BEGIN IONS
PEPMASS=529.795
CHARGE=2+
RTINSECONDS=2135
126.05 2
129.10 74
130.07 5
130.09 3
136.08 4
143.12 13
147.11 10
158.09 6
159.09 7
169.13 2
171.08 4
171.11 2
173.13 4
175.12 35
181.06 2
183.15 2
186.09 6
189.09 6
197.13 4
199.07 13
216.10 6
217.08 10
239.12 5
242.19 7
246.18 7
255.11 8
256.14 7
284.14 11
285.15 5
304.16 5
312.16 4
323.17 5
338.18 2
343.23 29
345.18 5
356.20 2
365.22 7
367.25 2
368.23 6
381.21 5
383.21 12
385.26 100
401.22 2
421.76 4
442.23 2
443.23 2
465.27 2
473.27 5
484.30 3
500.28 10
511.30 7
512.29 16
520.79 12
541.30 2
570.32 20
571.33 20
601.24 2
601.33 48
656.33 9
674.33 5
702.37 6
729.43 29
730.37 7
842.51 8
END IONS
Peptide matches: {"ESLKTDPLR": 0.99}
Modifications: none
Chemical formula: C45H79N13O16
Explained intensity: 53%
Bonds covered: 7 of 8
Protein match: Adenosylhomocysteinase (SAHH, Q9SWF5)
Peak labels: y1-NH3 = 158.09 | y1 = 175.12 | a2 = 189.09 | b2-H2O = 199.07 | b2 = 217.08 | LK internal = 242.19 | b3-H2O = 312.16 | LKT internal = 343.23 | KTD internal = 345.18 | y6++ = 365.22 | y3-H2O = 367.25 | y3-NH3 = 368.23 | y3 = 385.26 | y7++ = 421.76 | KTDP internal = 442.23 | y8++ = 465.27 | y4 = 500.28 | p-H2O++ = 520.79 | b5-H2O = 541.30 | y5 = 601.33 | b6-H2O = 656.33 | b6 = 674.33 | y6 = 729.43 | y7 = 842.51
Apparently also in the isolation window: GINAMPPQTK, 2+, precursor 528.78. Ions: y1 = 147.11 | b2 = 171.11 | b3 = 285.15 | b4 = 356.20 | y4 = 473.27 | y5 = 570.32

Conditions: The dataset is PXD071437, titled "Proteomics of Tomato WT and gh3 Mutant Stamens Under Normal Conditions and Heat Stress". organism=Solanum lycopersicum. Conditions of this sample: strain: Micro-Tom; material: stamens from 10 mm floral buds. Digestion of the proteins employed trypsin. The measurements were made on Q Exactive.